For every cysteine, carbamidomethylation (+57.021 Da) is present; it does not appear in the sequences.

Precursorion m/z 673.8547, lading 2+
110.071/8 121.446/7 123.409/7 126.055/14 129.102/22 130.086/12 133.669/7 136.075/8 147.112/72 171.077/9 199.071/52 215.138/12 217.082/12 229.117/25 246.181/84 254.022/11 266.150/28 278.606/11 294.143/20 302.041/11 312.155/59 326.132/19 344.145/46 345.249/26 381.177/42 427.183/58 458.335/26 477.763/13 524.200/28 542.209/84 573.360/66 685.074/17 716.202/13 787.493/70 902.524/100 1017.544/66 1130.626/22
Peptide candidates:
1) ESLDDLTN(deam)LVVK (confident)
PTMs: deamidation on N8; Calculated monoisotopic mass: 1345.6977 Da; Explained intensity: 77%; Cleavages seen: 9 of 11; Protein: Insulin-degrading enzyme (IDE, P14735); Position in protein: 262-273; Protein's organism: Homo sapiens; Neutral mass: 1345.695 Da; Order not shown by the fragments: E1-S2, L6-T7
Annotated peaks:
129.102  y1-18
130.086  y1-17
147.112  y1
199.071  b2-18
215.138  internal LT
217.082  b2
229.117  internal LD
246.181  y2
312.155  b3-18
344.145  internal LDD
345.249  y3
427.183  b4-18
458.335  y4
542.209  b5-18
573.360  y5
787.493  y7
902.524  y8
1017.544  y9
1130.626  y10

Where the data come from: The sample was prepared from Homo sapiens. Protease used: trypsin. How were the ions fragmented? By HCD.